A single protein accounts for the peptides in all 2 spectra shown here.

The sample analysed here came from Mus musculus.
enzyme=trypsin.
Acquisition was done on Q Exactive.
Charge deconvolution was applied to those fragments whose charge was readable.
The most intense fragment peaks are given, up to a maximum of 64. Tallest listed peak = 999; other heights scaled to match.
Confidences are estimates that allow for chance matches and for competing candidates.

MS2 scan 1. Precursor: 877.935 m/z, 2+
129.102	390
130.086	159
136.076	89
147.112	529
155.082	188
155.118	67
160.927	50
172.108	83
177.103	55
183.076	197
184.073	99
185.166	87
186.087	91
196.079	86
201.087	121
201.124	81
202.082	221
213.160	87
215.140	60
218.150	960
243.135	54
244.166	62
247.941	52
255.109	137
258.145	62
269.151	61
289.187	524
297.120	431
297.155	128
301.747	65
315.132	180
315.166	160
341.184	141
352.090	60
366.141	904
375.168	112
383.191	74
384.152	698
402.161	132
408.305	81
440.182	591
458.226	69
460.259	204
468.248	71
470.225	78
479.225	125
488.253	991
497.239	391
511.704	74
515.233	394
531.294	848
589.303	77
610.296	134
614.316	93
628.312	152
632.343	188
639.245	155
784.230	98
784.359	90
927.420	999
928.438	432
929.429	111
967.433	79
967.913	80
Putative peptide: EANSIVITPGYGLC[Trioxidation]AAK, strong
Fragment assignments: 129.10 y1-H2O; 130.09 y1-NH3; 136.08 immonium Y; 147.11 y1; 155.08 PG internal; 183.08 b2-H2O; 184.07 NS-H2O internal; 185.17 IV-CO internal; 186.09 AN internal; 201.09 b2; 201.12 y2-NH3; 202.08 NS internal; 213.16 IV internal; 215.14 IT internal; 218.15 y2; 289.19 y3; 297.12 b3-H2O; 297.16 NSI-H2O internal; 315.13 b3; 315.17 NSI internal; 375.17 PGYG internal; 384.15 b4-H2O; 402.16 b4; 440.18 y4; 488.25 PGYGL internal; 497.24 b5-H2O; 610.30 y6; 614.32 b6; 639.25 PGYGLC[Trioxidation] internal; 927.42 y9

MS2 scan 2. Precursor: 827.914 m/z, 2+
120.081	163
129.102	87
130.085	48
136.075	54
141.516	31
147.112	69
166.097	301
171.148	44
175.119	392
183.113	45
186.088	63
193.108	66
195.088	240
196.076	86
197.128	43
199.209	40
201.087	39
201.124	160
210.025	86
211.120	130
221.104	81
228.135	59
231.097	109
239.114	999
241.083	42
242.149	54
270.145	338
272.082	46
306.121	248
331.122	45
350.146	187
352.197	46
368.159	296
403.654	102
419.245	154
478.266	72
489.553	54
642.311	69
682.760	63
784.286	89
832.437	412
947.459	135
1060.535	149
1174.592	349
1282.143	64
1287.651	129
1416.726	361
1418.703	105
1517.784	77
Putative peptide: HTEINLDNAVEMIR, very strong
Fragment assignments: 175.12 y1; 186.09 NA internal; 211.12 a2; 221.10 b2-H2O; 228.14 IN internal; 231.10 TE internal; 239.11 b2; 350.15 b3-H2O; 368.16 b3; 419.25 y3; 832.44 y7; 947.46 y8; 1060.54 y9; 1174.59 y10; 1287.65 y11; 1416.73 y12; 1517.78 y13

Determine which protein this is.
NAD(P) transhydrogenase, mitochondrial (Nnt, Q61941).

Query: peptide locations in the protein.
HTEINLDNAVEMIR (909-922), EANSIVITPGYGLCAAK (923-939).

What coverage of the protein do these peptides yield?
Out of 1086 residues, 31; that is 3%.